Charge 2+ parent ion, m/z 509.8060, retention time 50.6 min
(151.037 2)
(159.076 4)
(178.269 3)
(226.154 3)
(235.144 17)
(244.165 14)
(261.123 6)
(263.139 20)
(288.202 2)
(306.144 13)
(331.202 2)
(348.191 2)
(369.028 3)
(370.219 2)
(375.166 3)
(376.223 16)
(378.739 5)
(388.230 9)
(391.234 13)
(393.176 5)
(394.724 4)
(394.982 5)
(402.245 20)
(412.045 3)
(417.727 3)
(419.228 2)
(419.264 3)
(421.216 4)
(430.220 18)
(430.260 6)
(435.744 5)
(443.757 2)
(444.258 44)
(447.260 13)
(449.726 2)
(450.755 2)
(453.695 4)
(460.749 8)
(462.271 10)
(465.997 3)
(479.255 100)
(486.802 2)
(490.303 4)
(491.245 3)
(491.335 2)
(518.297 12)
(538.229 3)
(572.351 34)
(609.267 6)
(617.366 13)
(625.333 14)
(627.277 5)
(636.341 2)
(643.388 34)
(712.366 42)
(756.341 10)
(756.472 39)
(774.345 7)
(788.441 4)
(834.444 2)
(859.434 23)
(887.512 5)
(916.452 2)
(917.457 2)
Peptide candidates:
1) VYLAAVNRL	0.99
Matched intensity: 43%; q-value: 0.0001; Source protein: Plexin-D1 (PLXND1, Q9Y4D7); Protein positions: 71-79; Species: Homo sapiens; Observed mass: 1017.597 Da; Order taken from the database: V1-Y2
Assigned peaks: [(288.202, "y2"), (402.245, "y3"), (572.351, "y5"), (643.388, "y6"), (756.472, "y7"), (378.739, "y7 2+"), (263.139, "b2"), (376.223, "b3"), (447.260, "b4"), (518.297, "b5"), (617.366, "b6"), (887.512, "b8"), (444.258, "b8 2+"), (435.744, "b8-NH3 2+"), (235.144, "a2"), (419.264, "a4"), (490.303, "a5"), (348.191, "internal-YLA"), (370.219, "internal-VNR"), (419.228, "internal-YLAA")]
Apparently also in the isolation window: TGFSYAFPK (2+, m/z 509.26): b2 159.076, y2 244.165, b3 306.144, y3 391.234, b4 393.176, y4 462.271, y5 625.333, b6 627.277, y6 712.366, b7 774.345, y7 859.434, y8 916.452

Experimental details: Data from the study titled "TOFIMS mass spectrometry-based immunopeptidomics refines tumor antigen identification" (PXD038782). The biological material was derived from Homo sapiens. Sample details: extract: HLA ligand immunoaffinity purification; method: Orbitrap Fusion Lumos DDA. No protease step here; the peptides were measured undigested. The experiment used CID for fragmentation.